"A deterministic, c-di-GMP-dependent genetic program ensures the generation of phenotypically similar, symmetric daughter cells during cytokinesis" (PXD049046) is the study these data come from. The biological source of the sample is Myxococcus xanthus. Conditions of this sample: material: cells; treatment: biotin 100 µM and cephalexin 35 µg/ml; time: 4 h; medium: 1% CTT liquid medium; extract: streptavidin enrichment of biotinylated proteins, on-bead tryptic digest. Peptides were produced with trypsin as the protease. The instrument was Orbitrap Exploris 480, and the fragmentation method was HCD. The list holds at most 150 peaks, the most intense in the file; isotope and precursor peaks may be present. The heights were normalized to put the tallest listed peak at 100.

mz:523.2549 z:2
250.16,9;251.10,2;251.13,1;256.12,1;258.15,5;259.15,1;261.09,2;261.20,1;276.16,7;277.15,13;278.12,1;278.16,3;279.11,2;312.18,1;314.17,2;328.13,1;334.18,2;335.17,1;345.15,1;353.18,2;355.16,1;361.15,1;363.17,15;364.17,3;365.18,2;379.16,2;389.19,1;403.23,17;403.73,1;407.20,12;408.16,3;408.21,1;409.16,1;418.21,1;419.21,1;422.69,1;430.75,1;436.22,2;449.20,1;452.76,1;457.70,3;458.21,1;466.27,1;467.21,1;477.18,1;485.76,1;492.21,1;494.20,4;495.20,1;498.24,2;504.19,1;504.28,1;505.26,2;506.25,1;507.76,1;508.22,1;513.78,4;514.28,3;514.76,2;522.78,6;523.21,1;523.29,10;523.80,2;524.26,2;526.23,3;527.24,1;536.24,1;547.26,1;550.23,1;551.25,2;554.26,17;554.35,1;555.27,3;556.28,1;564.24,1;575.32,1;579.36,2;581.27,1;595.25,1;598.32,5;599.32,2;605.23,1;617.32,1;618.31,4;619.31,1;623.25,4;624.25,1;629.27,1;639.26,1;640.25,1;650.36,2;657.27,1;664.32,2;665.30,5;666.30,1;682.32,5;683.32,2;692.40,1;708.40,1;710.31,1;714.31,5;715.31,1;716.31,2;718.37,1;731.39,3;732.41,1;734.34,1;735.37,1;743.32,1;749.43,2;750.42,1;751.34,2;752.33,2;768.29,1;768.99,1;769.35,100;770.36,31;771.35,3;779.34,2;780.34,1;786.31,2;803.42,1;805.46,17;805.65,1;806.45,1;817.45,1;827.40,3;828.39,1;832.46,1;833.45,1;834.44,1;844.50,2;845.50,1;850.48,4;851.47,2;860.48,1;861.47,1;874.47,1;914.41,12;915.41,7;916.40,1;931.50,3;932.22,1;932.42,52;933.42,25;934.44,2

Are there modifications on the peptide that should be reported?
No, there is none to report.

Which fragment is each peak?
| m/z | ion |
|---|---|
| 276.16 | y2 +EK |
| 407.20 | y3 +M |
| 554.26 | y4 +F |
| 682.32 | y5 +Q |
| 769.35 | y6 +S |
| 932.42 | y7 +Y |
| 277.15 | b2 +IY |
| 258.15 | y2-H2O |
| 389.19 | y3-H2O |
| 665.30 | y5-NH3 |
| 751.34 | y6-H2O |
| 914.41 | y7-H2O |
| 457.70 | y7-H2O^2 |
| 251.10 | internal-YS |
| 261.09 | internal-ME |
| 279.11 | internal-FM |
| 345.15 | internal-SQF-H2O |
| 361.15 | internal-YSQ-H2O |
| 363.17 | internal-SQF |
| 379.16 | internal-YSQ |
| 408.16 | internal-FME |
| 494.20 | internal-SQFM |
| 526.23 | internal-YSQF |
| 259.15 | y2-H2O M+1 |
| 278.16 | b2 M+1 |
| 364.17 | internal-SQF M+1 |
| 409.16 | internal-FME M+1 |
| 458.21 | y7-H2O^2 M+1 |
| 495.20 | internal-SQFM M+1 |
| 555.27 | y4 M+1 |
| 556.28 | y4 M+2 |
| 666.30 | y5-NH3 M+1 |
| 683.32 | y5 M+1 |
| 770.36 | y6 M+1 |
| 915.41 | y7-H2O M+1 |
| 933.42 | y7 M+1 |

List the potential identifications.
* IYSQFMEK - 99%
Probable co-eluting peptide: MSIYDASMK/2 at m/z 523.24, with y3 365.18, y4 436.22, y5 551.25, y6 714.31, y7 827.40